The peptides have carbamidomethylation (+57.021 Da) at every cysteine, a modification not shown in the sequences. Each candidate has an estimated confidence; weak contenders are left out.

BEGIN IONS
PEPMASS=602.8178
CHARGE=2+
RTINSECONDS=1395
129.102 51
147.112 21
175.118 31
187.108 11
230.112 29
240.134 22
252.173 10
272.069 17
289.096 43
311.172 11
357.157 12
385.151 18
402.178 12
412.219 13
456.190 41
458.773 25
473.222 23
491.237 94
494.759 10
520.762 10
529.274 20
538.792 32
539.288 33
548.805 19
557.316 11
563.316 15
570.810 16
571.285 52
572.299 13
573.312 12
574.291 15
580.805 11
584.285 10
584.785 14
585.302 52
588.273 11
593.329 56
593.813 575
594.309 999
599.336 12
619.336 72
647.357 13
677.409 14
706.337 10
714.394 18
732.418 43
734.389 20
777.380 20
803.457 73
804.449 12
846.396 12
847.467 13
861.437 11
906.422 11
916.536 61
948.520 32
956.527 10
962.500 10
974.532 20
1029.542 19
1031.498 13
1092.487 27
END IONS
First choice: QCIALKGVCR
Probability correct: 0.99
Elemental formula: C49H89N17O14S2
Calculated mass: 1203.6216 Da
Explained intensity: 73%
Bond coverage: 7 of 9
Measured neutral mass: 1203.621 Da
Peak annotations:
| m/z | ion |
|---|---|
| 175.118 | y1 |
| 491.237 | y4 |
| 619.336 | y5 |
| 732.418 | y6 |
| 803.457 | y7 |
| 916.536 | y8 |
| 458.773 | y8^2 |
| 538.792 | y9^2 |
| 289.096 | b2 |
| 402.178 | b3 |
| 473.222 | b4 |
| 714.394 | b6 |
| 272.069 | b2-NH3 |
| 385.151 | b3-NH3 |
| 456.190 | b4-NH3 |
| 593.813 | precursor-H2O^2 |
| 594.309 | precursor-NH3^2 |
| 539.288 | y9^2 iso1 |

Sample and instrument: Sample conditions: run type: standard. Method used for fragmentation: HCD. Material: synthetic peptides.